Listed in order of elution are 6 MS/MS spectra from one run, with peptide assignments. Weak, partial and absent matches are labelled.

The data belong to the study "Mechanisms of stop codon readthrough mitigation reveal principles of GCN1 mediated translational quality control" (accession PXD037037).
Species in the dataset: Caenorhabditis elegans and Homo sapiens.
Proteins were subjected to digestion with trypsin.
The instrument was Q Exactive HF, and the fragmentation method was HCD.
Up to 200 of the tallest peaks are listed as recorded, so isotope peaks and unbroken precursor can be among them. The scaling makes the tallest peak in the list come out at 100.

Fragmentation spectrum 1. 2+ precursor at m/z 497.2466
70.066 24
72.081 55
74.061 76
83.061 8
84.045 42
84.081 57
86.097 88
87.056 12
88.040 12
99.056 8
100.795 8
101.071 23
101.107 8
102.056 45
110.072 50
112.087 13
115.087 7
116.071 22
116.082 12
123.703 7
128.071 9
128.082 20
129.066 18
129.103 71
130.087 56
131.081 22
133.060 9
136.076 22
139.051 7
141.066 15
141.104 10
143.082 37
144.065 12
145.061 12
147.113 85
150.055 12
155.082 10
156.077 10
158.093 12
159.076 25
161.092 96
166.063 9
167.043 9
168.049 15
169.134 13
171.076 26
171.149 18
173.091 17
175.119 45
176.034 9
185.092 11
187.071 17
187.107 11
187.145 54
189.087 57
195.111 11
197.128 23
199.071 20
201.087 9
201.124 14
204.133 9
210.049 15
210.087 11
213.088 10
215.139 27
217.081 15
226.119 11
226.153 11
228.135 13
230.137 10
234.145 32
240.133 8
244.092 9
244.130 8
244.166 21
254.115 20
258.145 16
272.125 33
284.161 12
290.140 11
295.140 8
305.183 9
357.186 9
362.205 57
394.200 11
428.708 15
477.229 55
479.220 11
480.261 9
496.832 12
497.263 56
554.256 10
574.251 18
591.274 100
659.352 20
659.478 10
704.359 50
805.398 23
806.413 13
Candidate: none found

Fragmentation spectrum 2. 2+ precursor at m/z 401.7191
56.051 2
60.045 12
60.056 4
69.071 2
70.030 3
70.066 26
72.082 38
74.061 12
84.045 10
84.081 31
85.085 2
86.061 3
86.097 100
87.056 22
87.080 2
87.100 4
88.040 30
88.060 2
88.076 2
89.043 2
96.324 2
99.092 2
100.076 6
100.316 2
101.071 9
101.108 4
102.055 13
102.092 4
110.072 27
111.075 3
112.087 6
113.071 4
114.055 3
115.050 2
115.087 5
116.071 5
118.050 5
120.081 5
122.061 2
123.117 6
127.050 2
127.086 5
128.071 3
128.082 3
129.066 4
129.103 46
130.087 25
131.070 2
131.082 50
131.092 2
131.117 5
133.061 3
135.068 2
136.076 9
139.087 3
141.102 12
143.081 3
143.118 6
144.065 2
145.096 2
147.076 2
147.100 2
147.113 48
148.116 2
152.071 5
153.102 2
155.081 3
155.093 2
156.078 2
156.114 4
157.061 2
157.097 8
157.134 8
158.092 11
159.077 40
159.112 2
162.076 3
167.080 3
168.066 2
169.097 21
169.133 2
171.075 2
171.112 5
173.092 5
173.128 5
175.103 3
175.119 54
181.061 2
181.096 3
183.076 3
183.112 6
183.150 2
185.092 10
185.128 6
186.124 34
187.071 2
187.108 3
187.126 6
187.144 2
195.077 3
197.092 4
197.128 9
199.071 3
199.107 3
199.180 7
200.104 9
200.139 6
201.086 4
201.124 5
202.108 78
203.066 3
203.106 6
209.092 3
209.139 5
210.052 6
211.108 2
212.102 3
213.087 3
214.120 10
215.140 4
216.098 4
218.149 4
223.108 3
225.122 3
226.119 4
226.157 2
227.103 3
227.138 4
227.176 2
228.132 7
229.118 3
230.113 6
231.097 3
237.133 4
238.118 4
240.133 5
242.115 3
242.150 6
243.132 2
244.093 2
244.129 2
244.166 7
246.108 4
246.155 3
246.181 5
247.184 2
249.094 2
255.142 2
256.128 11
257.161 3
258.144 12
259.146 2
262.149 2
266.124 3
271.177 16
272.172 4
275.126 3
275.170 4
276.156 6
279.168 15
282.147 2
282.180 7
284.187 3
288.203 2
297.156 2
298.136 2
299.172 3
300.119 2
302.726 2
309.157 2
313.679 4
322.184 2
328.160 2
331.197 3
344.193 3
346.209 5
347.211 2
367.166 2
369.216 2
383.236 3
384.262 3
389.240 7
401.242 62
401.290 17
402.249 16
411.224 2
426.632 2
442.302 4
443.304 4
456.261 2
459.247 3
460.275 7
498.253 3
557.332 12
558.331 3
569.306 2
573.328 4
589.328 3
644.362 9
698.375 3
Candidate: unknown

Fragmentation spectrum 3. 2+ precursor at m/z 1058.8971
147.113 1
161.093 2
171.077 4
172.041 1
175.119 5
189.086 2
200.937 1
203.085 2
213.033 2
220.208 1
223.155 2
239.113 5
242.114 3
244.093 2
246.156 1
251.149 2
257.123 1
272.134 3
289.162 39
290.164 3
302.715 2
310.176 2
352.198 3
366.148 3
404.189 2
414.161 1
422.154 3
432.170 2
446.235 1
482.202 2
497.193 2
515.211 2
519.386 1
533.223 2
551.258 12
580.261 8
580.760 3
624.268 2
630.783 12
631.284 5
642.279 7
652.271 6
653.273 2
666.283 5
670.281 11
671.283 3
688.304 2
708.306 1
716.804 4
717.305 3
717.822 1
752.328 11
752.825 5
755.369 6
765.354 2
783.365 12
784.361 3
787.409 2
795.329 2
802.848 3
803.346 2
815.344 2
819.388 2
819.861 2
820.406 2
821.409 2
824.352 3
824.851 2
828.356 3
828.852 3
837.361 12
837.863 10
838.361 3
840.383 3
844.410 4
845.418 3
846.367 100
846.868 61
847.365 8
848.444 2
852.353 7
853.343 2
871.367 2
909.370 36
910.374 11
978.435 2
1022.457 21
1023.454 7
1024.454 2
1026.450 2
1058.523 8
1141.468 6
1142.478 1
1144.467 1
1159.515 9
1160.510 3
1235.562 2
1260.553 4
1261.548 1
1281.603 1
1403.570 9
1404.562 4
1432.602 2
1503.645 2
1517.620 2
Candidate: not identified

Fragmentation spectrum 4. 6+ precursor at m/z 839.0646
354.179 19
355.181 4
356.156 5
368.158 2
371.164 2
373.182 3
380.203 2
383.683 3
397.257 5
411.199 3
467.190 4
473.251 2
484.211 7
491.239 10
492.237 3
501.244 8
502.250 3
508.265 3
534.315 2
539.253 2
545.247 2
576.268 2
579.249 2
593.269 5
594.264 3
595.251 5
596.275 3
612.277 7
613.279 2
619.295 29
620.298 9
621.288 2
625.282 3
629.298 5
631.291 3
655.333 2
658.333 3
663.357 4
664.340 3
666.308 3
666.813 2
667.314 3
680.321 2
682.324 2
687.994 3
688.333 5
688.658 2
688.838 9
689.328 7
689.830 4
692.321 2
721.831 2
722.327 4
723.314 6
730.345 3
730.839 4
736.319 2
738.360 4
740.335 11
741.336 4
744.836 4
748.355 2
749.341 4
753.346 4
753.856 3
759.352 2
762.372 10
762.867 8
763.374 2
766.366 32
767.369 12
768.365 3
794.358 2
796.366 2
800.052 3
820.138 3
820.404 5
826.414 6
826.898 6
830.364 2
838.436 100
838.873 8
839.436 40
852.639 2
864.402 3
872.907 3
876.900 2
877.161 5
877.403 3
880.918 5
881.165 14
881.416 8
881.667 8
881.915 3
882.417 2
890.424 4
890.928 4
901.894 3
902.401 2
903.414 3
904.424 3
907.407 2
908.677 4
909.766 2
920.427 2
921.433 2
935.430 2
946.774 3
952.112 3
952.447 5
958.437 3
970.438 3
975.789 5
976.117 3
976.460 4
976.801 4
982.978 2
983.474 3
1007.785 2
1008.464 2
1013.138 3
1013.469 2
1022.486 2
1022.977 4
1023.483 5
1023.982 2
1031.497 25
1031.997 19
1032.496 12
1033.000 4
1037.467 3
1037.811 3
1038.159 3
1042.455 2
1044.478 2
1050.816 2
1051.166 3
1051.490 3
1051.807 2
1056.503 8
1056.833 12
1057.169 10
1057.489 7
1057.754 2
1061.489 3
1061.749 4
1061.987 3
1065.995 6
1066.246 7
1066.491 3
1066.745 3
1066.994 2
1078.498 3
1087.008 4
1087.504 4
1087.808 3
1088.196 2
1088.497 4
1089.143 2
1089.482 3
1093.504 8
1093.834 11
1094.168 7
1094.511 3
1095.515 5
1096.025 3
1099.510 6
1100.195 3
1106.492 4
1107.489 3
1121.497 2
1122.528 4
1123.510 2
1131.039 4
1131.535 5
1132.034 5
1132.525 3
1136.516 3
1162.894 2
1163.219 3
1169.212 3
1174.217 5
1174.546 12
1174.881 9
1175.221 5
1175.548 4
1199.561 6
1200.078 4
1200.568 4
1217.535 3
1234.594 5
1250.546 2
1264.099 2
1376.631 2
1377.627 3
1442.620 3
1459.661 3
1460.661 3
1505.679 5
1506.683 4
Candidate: unknown

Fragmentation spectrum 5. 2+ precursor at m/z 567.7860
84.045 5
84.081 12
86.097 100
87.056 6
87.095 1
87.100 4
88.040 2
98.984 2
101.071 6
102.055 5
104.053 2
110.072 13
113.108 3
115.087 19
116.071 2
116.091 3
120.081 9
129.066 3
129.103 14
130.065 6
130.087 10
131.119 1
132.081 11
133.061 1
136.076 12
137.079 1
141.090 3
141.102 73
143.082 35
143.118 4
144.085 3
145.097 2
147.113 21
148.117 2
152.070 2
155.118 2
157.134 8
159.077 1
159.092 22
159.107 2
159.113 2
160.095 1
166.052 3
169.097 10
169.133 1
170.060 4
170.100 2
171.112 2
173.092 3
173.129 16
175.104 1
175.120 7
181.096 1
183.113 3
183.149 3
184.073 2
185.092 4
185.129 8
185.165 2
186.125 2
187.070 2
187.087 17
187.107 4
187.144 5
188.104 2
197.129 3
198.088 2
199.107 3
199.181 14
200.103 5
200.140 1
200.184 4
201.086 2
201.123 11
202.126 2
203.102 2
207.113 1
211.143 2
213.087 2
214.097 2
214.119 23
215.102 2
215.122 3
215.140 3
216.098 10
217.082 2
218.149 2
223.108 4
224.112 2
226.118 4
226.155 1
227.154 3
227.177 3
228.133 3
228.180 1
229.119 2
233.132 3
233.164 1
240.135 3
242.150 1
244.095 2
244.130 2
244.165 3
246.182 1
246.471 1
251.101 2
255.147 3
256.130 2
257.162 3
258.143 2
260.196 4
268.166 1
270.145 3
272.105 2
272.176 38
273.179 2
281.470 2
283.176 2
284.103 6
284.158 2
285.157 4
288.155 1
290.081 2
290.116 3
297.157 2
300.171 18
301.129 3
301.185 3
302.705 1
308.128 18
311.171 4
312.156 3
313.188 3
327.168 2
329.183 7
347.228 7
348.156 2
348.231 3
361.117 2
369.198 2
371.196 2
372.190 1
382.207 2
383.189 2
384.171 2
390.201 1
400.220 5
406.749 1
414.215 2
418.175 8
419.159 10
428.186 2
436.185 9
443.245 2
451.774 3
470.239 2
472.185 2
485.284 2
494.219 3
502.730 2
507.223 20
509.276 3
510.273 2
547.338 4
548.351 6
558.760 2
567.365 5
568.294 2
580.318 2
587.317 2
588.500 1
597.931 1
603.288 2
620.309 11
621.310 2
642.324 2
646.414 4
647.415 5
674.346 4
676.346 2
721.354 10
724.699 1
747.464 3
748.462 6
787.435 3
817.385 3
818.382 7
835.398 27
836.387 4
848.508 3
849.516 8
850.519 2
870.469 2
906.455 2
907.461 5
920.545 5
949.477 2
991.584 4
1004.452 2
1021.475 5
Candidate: no peptide assigned
Part of the spectrum fits: AAAATTVSISLK (2+, m/z 566.83): 143.082 b2, 147.113 y1, 214.119 b3, 260.196 y2, 285.157 b4, 347.228 y3, 646.414 y6, 747.464 y7, 848.508 y8

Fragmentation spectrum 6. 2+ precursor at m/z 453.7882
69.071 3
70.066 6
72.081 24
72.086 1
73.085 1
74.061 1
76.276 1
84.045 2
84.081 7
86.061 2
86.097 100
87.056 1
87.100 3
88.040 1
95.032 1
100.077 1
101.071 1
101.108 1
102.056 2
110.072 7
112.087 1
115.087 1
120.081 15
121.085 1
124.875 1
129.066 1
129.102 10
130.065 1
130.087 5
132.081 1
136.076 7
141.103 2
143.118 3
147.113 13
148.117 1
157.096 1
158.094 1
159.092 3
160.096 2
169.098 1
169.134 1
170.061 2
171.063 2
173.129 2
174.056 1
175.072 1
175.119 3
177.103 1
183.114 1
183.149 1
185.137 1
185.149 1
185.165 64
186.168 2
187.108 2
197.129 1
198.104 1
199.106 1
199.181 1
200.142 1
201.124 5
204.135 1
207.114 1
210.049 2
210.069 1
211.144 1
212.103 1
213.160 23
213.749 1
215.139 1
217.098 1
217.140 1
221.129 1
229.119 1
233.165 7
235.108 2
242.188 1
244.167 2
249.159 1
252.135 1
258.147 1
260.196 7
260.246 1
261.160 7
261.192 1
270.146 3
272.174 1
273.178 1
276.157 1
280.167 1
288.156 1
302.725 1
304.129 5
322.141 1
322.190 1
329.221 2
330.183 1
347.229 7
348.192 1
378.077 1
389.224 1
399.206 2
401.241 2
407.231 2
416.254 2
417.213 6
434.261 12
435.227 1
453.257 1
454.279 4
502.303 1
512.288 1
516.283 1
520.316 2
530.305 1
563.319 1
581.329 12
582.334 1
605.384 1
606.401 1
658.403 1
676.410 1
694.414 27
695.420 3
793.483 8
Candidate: IVLFSSLK
Estimated confidence: 99%
Chemical formula: C44H75N9O11 | Mass error: +3.6 ppm | Backbone bonds with an ion: 7 of 7 | Stretches of unproven order: none
Peak identities: 86.097 immonium L/I, 185.165 a2, 694.414 y6, 72.081 immonium V, 213.160 b2, 120.081 immonium F, 147.113 y1, 581.329 y5, 434.261 y4, 129.102 y1-H2O, 793.483 y7, 260.196 y2, 347.229 y3, 261.160 internal LF, 84.081 immonium K-NH3, 233.165 internal LF-CO, 304.129 internal FSS-H2O, 130.087 y1-NH3, 201.124 internal SL, 695.420 y6 13C, 270.146 internal SSL-H2O, 87.100 immonium L/I 13C, 173.129 internal SL-CO, 235.108 internal FS, 186.168 a2 13C, 416.254 y4-H2O, 329.221 y3-H2O, 348.192 internal LFS, 676.410 y6-H2O, 217.098 internal FS-H2O, 242.188 y2-H2O, 148.117 y1 13C, 582.334 y5 13C, 288.156 internal SSL, 322.141 internal FSS, 563.319 y5-H2O, 175.072 internal SS, 435.227 internal LFSS, 330.183 internal LFS-H2O, 101.108 immonium K, 121.085 immonium F 13C, 183.114 internal SL-H2O, 73.085 immonium V 13C, 207.114 internal FS-CO